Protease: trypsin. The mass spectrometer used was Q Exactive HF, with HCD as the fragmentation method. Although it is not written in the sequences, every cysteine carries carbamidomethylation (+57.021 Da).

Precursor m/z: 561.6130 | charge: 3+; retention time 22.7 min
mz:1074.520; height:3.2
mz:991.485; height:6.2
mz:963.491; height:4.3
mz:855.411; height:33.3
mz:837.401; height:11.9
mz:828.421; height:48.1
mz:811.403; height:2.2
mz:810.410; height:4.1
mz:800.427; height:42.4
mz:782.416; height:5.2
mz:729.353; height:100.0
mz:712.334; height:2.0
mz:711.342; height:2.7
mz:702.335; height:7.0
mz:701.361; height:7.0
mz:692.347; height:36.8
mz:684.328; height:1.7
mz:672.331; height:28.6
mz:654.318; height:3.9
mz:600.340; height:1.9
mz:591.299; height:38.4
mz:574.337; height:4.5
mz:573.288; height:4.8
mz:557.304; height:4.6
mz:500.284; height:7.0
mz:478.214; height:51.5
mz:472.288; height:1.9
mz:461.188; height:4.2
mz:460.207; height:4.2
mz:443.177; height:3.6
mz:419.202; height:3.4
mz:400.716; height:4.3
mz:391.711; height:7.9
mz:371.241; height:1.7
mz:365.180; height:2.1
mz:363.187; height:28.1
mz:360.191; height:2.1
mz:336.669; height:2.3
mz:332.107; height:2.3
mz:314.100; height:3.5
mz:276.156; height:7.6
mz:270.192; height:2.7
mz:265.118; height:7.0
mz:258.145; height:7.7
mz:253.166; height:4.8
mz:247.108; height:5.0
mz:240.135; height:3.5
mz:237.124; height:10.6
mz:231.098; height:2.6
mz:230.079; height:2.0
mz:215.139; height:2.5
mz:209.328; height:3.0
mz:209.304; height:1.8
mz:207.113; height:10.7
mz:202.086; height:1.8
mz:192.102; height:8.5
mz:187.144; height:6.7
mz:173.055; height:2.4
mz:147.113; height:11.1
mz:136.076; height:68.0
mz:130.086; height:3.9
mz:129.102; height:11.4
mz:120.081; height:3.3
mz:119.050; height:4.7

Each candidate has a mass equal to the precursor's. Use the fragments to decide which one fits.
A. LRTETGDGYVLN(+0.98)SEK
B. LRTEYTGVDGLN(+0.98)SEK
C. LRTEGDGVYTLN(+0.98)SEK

Option C.

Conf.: near certain, 99%
Interpreted peaks: y1-H2O (129.10), y1-NH3 (130.09), imm. Y (136.08), y1 (147.11), int. GD (173.06), int. TL-CO (187.14), int. TL (215.14), int. GDG (230.08), y4-NH3(2+) (231.10), int. YT-CO (237.12), int. YT-H2O (247.11), b2-NH3 (253.17), y2-H2O (258.15), int. YT (265.12), b2 (270.19), y2 (276.16), int. N(+0.98)SE-H2O (314.10), int. N(+0.98)SE (332.11), b6(2+) (336.67), y3 (363.19), b7(2+) (365.18), b3 (371.24), y7-H2O(2+) (419.20), y4-H2O (460.21), y4-NH3 (461.19), a4 (472.29), y4 (478.21), b4 (500.28), b5 (557.30), y5-H2O (573.29), y5 (591.30), b6-H2O (654.32), b6 (672.33), y6 (692.35), a7 (701.36), b7-H2O (711.34), b7 (729.35), a8 (800.43), b8-H2O (810.41), b8-NH3 (811.40), b8 (828.42), y7-H2O (837.40), y7 (855.41), a9 (963.49), b9 (991.49), b10-H2O (1074.52)